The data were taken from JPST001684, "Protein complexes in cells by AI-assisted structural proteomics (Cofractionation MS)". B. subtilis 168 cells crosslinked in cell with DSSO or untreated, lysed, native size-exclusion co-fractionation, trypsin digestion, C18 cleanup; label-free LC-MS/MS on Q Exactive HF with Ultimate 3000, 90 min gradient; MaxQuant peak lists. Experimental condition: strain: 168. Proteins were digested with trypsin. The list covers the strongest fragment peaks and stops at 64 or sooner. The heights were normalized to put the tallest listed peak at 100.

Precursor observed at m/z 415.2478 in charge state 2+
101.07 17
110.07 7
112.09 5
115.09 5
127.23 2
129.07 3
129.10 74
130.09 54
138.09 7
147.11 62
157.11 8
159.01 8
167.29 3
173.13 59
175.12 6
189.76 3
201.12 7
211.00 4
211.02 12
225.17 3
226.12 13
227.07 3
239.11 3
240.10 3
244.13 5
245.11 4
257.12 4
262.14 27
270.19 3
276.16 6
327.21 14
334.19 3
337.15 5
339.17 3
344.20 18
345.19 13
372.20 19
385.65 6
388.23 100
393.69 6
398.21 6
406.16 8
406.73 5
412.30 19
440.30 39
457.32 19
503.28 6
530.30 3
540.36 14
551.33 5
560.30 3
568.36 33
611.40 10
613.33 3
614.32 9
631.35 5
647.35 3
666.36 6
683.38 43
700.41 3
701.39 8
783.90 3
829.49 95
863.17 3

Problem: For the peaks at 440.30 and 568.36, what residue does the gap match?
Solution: Observed difference: 128.06. Matching residue: glutamine (Q). Residue mass: 128.06.

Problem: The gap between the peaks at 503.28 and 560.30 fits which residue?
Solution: Difference 57.02, in line with glycine (G) (residue mass 57.02).

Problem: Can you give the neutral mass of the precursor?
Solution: Multiplying (m/z − 1.00728) by 2 gives a neutral mass of 828.481 Da.

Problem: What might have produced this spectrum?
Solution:
1. RLGLQDK 99%

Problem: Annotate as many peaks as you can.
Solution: 101.07 [immonium Q]; 112.09 [immonium R-NH3]; 129.10 [y1-H2O]; 130.09 [y1-NH3]; 147.11 [y1]; 244.13 [y2-H2O]; 245.11 [y2-NH3]; 262.14 [y2]; 270.19 [b2]; 327.21 [b3]; 406.73 [parent-NH3^2]; 412.30 [a4]; 440.30 [b4]; 503.28 [y4]; 540.36 [a5]; 551.33 [b5-NH3]; 560.30 [y5]; 568.36 [b5]; 666.36 [b6-NH3]; 683.38 [b6]; 829.49 [parent]

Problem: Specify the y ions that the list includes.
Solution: y1, y2, y4 and y5.

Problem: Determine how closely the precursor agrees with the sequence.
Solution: The theoretical value, m/z 415.2482, yields a relative error of -0.8 ppm.

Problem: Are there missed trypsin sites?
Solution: The sequence shows 1: after R1.